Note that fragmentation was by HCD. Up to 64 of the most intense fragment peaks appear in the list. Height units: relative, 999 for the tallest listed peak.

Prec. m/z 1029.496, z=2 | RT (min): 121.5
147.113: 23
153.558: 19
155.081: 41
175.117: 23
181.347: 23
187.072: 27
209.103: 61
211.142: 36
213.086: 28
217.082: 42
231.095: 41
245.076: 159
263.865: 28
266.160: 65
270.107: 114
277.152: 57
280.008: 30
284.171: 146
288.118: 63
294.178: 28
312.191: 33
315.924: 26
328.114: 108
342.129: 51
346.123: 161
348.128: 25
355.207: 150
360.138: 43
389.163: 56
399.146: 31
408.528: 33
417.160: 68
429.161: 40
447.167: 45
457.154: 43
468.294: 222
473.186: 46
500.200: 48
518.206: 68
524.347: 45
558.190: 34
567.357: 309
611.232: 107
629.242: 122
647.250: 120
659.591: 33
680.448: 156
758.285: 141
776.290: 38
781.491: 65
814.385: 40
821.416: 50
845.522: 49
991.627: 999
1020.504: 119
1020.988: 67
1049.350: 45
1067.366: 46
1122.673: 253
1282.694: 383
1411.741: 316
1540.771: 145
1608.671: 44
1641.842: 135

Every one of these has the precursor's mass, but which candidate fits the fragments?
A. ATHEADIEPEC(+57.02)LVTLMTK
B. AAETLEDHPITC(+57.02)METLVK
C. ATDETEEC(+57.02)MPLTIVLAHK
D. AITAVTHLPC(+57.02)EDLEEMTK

C.

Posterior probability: 0.99
Interpreted peaks: 147.113 y1, 155.081 b2-18, 209.103 int AH, 211.142 int PL, 213.086 int ET-18, 217.082 int TD, 231.095 int ET, 245.076 int DE, 266.160 y2-18, 270.107 b3-18, 284.171 y2, 288.118 b3, 294.178 int PLT-18, 312.191 int PLT, 328.114 int TDE-18, 342.129 int ETE-18, 346.123 int TDE, 355.207 y3, 360.138 int ETE, 389.163 a4, 399.146 b4-18, 417.160 b4, 468.294 y4, 500.200 b5-18, 518.206 b5, 567.357 y5, 629.242 b6-18, 647.250 b6, 680.448 y6, 758.285 b7-18, 776.290 b7, 781.491 y7, 821.416 y14(2+), 991.627 y9, 1020.504 p-18(2+), 1020.988 p-17(2+), 1049.350 b9-18, 1067.366 b9, 1122.673 y10, 1282.694 y11, 1411.741 y12, 1540.771 y13, 1641.842 y14